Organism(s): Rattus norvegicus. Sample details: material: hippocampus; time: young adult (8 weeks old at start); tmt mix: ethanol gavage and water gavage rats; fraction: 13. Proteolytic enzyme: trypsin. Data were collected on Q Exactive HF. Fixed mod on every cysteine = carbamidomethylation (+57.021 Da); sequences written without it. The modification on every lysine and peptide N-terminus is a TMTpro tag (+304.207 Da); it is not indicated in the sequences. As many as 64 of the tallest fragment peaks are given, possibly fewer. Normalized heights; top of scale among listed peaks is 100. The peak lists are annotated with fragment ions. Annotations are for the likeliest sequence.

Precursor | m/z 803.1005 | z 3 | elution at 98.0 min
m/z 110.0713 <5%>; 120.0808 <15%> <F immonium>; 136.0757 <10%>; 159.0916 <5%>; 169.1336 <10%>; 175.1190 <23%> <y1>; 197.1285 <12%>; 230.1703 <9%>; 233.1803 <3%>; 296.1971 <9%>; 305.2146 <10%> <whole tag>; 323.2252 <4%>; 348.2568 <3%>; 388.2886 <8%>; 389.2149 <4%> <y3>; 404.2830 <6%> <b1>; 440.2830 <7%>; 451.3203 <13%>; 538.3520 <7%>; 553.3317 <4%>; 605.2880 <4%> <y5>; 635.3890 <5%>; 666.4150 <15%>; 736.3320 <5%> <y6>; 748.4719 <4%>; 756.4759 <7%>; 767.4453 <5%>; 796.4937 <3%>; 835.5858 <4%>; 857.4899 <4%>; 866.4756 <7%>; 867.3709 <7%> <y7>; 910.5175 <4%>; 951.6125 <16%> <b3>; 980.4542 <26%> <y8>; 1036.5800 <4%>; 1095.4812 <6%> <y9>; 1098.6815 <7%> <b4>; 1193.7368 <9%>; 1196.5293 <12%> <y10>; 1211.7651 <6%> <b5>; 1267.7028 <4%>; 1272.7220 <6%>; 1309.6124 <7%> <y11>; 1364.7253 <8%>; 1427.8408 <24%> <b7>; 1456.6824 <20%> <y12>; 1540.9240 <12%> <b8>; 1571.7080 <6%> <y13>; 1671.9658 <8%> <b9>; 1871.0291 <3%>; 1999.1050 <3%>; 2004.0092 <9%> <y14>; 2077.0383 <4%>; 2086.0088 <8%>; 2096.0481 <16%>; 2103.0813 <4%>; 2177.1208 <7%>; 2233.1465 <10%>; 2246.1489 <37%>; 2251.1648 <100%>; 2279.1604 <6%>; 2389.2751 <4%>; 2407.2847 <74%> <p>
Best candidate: VKDFLTDLMMSEVDR - 0.99
Molecular formula: C93[13C]14H177N21[15N]4O32S2
Calculated mass: 2406.2784 Da
Protein match: Disabled homolog 2-interacting protein (Dab2ip, Q6P730)
Observed mass: 2406.280 Da
Order taken from the database: S11-E12, V13-D14